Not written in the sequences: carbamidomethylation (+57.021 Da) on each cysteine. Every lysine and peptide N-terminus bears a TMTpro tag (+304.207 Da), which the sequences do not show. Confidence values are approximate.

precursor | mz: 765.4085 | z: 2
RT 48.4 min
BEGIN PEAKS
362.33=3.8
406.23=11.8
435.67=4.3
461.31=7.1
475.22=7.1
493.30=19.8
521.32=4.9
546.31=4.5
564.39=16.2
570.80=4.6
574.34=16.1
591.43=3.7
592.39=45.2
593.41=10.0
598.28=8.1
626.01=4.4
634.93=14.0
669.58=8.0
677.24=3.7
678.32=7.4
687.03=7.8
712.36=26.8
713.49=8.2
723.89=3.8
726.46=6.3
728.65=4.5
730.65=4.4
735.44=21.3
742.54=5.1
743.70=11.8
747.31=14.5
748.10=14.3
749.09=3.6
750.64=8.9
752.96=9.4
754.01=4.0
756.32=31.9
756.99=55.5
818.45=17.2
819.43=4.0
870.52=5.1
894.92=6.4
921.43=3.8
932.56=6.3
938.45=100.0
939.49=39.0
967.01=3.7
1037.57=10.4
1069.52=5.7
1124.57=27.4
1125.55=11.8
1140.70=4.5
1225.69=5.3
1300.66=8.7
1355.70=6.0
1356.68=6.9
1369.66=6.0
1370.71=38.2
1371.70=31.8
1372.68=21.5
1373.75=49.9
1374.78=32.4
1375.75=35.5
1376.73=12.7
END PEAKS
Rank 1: TSVPENHAQSR
Confidence: very strong, 99%
Formula: C57[13C]7H105N19[15N]2O22
Theoretical neutral mass: 1528.7919 Da
Precursor error: +6.9 ppm
Explained intensity: 48%
Backbone bonds with an ion: 9 of 10
Protein: Serine/arginine repetitive matrix protein 2 (SRRM2, Q9UQ35)
Position in protein: 2170-2180
Assigned peaks:
| m/z | ion |
|---|---|
| 461.31 | y4 |
| 598.28 | y5 |
| 712.36 | y6 |
| 938.45 | y8 |
| 1037.57 | y9 |
| 1124.57 | y10 |
| 406.23 | b1 |
| 493.30 | b2 |
| 592.39 | b3 |
| 818.45 | b5 |
| 932.56 | b6 |
| 1069.52 | b7 |
| 1140.70 | b8 |
| 634.93 | b9^2 |
| 1355.70 | b10 |
| 921.43 | y8-NH3 |
| 475.22 | b2-H2O |
| 574.34 | b3-H2O |
| 564.39 | a3 |
| 756.32 | parent-H2O^2 |
| 593.41 | b3+i |
| 713.49 | y6+i |
| 819.43 | b5+i |
| 939.49 | y8+i |
| 1125.55 | y10+i |

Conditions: Organism: Homo sapiens. Experimental condition: strain: HEK293A; material: cells; extract: streptavidin pulldown of biotinylated proteins; multiplexed conditions: Galphaq(Q209L)-TurboID, Galphaq(wild type)-TurboID, TurboID-CaaX control. Digestion of the proteins employed trypsin. Instrument used: Orbitrap Fusion. Fragmentation used: CID. Fragments were measured at unit resolution, so match them within 0.5 m/z.